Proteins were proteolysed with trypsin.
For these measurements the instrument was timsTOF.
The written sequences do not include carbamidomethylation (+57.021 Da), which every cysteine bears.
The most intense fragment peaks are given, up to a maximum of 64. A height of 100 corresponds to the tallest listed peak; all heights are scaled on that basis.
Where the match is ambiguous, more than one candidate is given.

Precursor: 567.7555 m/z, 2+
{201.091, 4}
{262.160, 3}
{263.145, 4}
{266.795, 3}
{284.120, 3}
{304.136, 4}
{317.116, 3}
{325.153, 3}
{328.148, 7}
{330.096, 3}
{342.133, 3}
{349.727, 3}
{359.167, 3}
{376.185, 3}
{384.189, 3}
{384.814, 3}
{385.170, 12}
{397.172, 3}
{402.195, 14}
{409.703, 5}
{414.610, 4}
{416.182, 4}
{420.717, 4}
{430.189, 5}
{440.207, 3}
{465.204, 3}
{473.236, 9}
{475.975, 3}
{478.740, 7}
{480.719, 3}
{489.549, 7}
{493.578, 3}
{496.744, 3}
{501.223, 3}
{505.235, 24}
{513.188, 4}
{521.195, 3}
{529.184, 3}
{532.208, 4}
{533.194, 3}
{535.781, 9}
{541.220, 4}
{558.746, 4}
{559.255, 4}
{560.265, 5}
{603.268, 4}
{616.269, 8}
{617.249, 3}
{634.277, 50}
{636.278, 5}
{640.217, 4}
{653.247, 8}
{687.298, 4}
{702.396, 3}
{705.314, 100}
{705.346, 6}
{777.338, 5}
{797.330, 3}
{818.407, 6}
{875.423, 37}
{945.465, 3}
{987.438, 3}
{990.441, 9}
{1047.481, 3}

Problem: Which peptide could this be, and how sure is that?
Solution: SGDGLAEENSR, probability 99%

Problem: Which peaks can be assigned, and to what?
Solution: 505.235 [y4] | 634.277 [y5] | 705.314 [y6] | 818.407 [y7] | 409.703 [y7++] | 875.423 [y8] | 990.441 [y9] | 1047.481 [y10] | 430.189 [b5] | 501.223 [b6] | 359.167 [y3-NH3] | 616.269 [y5-H2O] | 617.249 [y5-NH3] | 687.298 [y6-H2O] | 402.195 [a5] | 473.236 [a6] | 558.746 [p-H2O++]

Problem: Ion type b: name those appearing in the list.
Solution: b5 and b6.

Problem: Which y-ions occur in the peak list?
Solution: y4, y5, y6, y7, y8, y9 and y10.

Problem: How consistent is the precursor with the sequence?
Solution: A theoretical m/z of 567.7547 puts the error at +1.4 ppm.